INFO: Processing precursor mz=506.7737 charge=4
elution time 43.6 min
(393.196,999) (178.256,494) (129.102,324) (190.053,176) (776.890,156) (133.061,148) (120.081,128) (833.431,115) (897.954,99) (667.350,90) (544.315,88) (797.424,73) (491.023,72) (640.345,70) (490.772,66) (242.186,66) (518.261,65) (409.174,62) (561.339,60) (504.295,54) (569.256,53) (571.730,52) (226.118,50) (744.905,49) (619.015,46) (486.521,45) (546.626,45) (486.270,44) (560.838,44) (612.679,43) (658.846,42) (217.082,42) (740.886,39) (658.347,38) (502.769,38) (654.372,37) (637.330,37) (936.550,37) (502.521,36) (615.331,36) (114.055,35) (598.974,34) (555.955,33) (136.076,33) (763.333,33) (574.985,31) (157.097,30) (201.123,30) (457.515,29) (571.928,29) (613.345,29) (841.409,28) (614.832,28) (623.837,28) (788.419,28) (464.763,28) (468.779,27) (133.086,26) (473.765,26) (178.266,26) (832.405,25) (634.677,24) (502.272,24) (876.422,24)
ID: [+42.0106]-M[+15.9949]IKLFSLKQQKKEEES
ID confidence: 0.90
Molecular formula: C89H150N22O29S | Calculated mass: 2023.0660 Da | Precursor error: -0.1 ppm | Intensity explained: 23% | Backbone bonds with an ion: 6 of 15 | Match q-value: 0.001 | Measured neutral mass: 2023.066 Da
Peak annotations: 623.84 (y10++) | 667.35 (y11++) | 740.89 (y12++) | 797.42 (y13++) | 190.05 (b1) | 544.32 (b4) | 640.35 (b15+++) | 217.08 (y2-H2O) | 614.83 (y10-H2O++) | 658.35 (y11-H2O++) | 658.85 (y11-NH3++) | 788.42 (y13-H2O++) | 490.77 (parent-CH4SO++++) | 502.27 (parent-H2O++++) | 502.52 (parent-NH3++++) | 120.08 (imm(F)) | 491.02 (parent-CH4SO++++ 13C) | 502.77 (parent-NH3++++ 13C) | 615.33 (y10-H2O++ 13C)

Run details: Material from Homo sapiens was analysed. Digestion protocol: none (no protease). Instrument: Orbitrap Fusion Lumos, HCD.